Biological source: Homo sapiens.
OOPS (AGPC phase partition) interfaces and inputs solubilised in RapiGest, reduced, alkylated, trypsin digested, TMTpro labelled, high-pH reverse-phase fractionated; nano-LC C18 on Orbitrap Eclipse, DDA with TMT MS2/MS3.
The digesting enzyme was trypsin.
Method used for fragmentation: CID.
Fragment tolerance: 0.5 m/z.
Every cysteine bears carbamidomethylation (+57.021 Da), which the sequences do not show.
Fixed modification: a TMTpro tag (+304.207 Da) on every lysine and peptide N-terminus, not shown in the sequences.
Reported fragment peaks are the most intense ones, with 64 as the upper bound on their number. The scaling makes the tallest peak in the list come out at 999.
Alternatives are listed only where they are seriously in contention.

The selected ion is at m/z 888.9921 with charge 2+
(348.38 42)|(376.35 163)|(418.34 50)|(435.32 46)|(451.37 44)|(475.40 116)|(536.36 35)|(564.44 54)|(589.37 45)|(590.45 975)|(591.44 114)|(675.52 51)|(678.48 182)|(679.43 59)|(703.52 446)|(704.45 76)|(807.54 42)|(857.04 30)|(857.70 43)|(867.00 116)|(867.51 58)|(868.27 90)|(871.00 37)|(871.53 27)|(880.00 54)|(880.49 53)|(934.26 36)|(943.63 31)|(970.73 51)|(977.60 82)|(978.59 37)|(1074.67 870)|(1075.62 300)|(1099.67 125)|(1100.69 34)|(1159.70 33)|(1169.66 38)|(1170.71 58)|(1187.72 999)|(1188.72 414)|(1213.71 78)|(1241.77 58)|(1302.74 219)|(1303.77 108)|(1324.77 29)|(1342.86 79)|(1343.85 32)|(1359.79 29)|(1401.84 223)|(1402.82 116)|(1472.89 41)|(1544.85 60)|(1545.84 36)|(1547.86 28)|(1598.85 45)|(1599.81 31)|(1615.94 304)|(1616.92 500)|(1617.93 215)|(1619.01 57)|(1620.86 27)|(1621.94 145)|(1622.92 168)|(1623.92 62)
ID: AVDIPGLEAATPYR (prob. 0.99)
Molecular formula: C74[13C]7H130N18[15N]2O24
Calculated mass: 1775.9742 Da
Mass error: -2.6 ppm
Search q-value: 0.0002
Source protein: Tenascin (TNC, P24821)
Position in protein: 1401-1414
Stretches of unproven order: P12-R14
Peak assignments: {"a1": 348.38, "b1": 376.35, "y3-NH3": 418.34, "y3": 435.32, "b2": 475.40, "y4": 536.36, "y5-H2O": 589.37, "b3": 590.45, "b3 iso1": 591.44, "a4": 675.52, "y6": 678.48, "y6 iso1": 679.43, "b4": 703.52, "b4 iso1": 704.45, "y7": 807.54, "b6": 857.70, "b7": 970.73, "y9": 977.60, "y9 iso1": 978.59, "y10": 1074.67, "y10 iso1": 1075.62, "b8": 1099.67, "b8 iso1": 1100.69, "y11-H2O": 1169.66, "y11": 1187.72, "y11 iso1": 1188.72, "b10": 1241.77, "y12": 1302.74, "y12 iso1": 1303.77, "b11-H2O": 1324.77, "b11": 1342.86, "b11 iso1": 1343.85, "y13": 1401.84, "y13 iso1": 1402.82}